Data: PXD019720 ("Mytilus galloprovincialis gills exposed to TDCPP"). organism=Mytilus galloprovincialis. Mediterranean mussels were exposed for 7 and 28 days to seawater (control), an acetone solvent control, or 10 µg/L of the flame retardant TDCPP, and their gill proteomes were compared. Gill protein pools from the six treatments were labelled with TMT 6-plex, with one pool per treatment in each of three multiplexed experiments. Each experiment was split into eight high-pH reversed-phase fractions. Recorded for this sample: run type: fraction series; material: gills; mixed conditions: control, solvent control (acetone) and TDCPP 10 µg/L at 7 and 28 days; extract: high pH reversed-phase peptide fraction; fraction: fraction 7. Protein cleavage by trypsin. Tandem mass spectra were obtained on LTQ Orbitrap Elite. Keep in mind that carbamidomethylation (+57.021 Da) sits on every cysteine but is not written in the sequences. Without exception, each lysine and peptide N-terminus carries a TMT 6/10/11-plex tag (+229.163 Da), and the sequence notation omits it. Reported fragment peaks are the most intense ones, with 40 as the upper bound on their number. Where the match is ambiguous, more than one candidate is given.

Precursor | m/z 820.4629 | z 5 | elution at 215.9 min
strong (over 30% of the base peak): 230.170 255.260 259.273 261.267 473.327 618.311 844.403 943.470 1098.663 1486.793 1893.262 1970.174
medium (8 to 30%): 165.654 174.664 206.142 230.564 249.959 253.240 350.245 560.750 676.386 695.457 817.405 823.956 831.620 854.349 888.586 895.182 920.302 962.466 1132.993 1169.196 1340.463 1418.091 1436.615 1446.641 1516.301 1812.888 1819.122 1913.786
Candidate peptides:
#1 AMADPEVTQILKDPAMQLILQQMEKDPK (prob. 0.60)
Precursor neutral mass: 4097.278 Da
What each peak is:
b4: 618.311
b6: 844.403
whole tag: 230.170
y2: 473.327
b7: 943.470